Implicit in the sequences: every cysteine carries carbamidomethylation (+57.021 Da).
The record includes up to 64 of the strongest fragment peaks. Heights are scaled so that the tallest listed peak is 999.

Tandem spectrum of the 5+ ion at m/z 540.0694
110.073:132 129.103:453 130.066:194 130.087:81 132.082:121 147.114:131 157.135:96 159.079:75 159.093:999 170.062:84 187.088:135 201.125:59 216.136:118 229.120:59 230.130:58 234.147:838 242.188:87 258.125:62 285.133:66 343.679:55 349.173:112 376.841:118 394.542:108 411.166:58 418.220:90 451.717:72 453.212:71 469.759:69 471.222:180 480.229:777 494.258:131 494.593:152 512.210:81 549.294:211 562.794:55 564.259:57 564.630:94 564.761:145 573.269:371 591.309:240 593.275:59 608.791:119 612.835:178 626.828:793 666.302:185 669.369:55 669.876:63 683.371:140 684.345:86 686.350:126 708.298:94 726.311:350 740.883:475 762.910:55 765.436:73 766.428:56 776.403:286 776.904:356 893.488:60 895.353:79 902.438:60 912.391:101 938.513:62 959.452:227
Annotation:
110.073: H immonium
129.103: y1-H2O
130.087: y1-NH3
147.114: y1
159.093: W immonium
201.125: int. TV
216.136: y2-H2O
229.120: int. ID
230.130: int. AW-CO
234.147: y2
242.188: b2
258.125: int. AW
343.679: y6^2
349.173: y3
394.542: b9^3
411.166: int. GSEH
418.220: b10^3
451.717: y8^2
453.212: int. HTVD
469.759: b7^2
471.222: y9-H2O^2
480.229: y9^2
494.258: b12^3
494.593: b12^3 13C
549.294: y5
562.794: b8^2
564.259: y10-H2O^2
564.761: y10-NH3^2
573.269: y10^2
591.309: b9^2
608.791: y11^2
626.828: b10^2
666.302: y12^2
683.371: b11^2
686.350: y6
740.883: b12^2
776.403: b13^2
776.904: b13^2 13C
938.513: b7
959.452: y9
Suggested sequence: LKQFHFHWGAIDAWGSEHTVDSK
Posterior probability: 0.99
Modifications: none
Formula: C125H174N34O34
Calculated mass: 2695.2932 Da
Error: +6.5 ppm
Explained intensity: 78%
Bonds covered: 15 of 22
Protein match: Carbonic anhydrase 5B, mitochondrial (CA5B, Q9Y2D0)
Position in protein: 126-148

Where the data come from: Organism: Homo sapiens. enzyme=trypsin. Fragmentation was carried out by HCD.